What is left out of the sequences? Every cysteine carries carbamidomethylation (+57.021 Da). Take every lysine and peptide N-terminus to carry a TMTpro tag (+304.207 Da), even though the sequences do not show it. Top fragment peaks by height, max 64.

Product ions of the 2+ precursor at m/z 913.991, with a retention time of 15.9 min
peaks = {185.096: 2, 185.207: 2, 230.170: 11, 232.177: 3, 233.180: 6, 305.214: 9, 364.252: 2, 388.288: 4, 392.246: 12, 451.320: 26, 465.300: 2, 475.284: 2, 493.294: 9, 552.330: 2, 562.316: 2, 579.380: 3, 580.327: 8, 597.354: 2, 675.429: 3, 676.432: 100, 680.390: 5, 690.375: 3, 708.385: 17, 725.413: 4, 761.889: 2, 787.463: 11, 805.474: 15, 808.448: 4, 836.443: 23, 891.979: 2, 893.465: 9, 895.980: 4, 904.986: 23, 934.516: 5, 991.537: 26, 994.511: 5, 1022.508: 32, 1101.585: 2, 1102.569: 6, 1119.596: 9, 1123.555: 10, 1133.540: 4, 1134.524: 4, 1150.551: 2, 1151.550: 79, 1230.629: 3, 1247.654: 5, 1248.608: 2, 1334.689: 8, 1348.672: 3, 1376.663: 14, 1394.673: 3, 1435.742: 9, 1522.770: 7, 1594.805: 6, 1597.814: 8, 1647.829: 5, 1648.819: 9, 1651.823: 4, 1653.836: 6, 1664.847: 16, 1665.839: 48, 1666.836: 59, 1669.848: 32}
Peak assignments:
- intact tag, 305.214
- a(1), 364.252
- b(1), 392.246
- y(1), 451.320
- a(2), 465.300
- b(2)-H2O, 475.284
- b(2), 493.294
- a(3), 552.330
- b(3)-H2O, 562.316
- y(2), 579.380
- b(3), 580.327
- y(3), 676.432
- a(4), 680.390
- b(4)-H2O, 690.375
- b(4), 708.385
- y(4)-H2O, 787.463
- y(4), 805.474
- a(5), 808.448
- b(5), 836.443
- b(6), 893.465
- precursor-H2O²⁺, 904.986
- y(5), 934.516
- y(6), 991.537
- a(7), 994.511
- b(7), 1022.508
- y(7)-H2O, 1101.585
- y(7)-NH3, 1102.569
- y(7), 1119.596
- a(8), 1123.555
- b(8)-H2O, 1133.540
- b(8)-NH3, 1134.524
- b(8), 1151.550
- y(8)-NH3, 1230.629
- y(8), 1247.654
- b(9), 1248.608
- y(9), 1334.689
- a(10), 1348.672
- b(10), 1376.663
- y(10), 1435.742
Peptide: STSQQGEEPQK
Certainty: confident, 99%
Formula: C64[13C]14H129N17[15N]4O28; Calculated monoisotopic mass: 1825.9667 Da; Bonds covered: 10 of 10; Source protein: Synapsin-3 (Syn3, Q8JZP2); Organism: Mus musculus; Measured neutral mass: 1825.967 Da; Residues whose order the peaks leave open: none

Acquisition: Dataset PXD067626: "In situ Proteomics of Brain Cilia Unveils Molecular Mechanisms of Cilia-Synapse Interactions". Sample organism: Mus musculus. Experimental condition: extract: streptavidin-enriched biotinylated proteins; fraction: fraction 3. Proteins were proteolysed with trypsin. Fragmentation = HCD.